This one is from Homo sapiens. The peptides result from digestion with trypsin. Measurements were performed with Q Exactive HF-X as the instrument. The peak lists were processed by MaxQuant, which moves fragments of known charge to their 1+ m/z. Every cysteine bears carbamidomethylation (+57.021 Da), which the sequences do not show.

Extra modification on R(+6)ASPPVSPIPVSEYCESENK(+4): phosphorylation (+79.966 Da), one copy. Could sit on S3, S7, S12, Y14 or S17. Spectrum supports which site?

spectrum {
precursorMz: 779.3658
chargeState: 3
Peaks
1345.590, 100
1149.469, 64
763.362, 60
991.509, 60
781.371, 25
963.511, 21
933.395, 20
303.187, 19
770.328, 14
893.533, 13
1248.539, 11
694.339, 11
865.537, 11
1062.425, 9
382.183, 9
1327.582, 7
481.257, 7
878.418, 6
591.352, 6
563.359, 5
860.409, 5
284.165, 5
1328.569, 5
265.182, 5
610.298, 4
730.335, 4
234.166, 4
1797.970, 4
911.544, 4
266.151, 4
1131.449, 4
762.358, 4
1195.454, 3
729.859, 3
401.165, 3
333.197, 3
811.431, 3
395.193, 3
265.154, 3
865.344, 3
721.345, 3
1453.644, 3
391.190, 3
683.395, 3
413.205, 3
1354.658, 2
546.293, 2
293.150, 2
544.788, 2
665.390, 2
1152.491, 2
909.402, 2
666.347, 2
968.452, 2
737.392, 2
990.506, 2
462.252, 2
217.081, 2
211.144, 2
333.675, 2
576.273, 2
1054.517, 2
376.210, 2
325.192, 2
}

Position of the modification: S3. Written out: R(+6)AS(ph)PPVSPIPVSEYCESENK(+4). b3 at 401.165 and b6 at 694.339 will fit S3 but will not fit S7. On the basis of b9 at 991.509, y9 at 1149.469 and y11 at 1345.590, the site that fits is S3, not S12. The ions b9 at 991.509, y9 at 1149.469 and y11 at 1345.590 fit S3 and not Y14.

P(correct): 99%
Peak assignments: {"211.144": "int(PI)", "217.081": "int(SE)", "234.166": "b2", "265.182": "y2", "303.187": "b3-H3PO4", "376.210": "y3-H2O", "382.183": "b7-H2O++", "391.190": "b7++", "401.165": "b3", "413.205": "int(PVSE)", "481.257": "y4", "544.788": "b10++", "591.352": "int(PPVSPI)", "610.298": "y5", "666.347": "a6", "683.395": "b7-H3PO4", "694.339": "b6", "763.362": "b7-H2O", "770.328": "y6", "781.371": "b7", "860.409": "b8-H2O", "878.418": "b8", "893.533": "b9-H3PO4", "933.395": "y7", "963.511": "a9", "991.509": "b9", "1131.449": "y9-H2O", "1149.469": "y9", "1248.539": "y10", "1327.582": "y11-H2O", "1328.569": "y11-NH3", "1345.590": "y11"}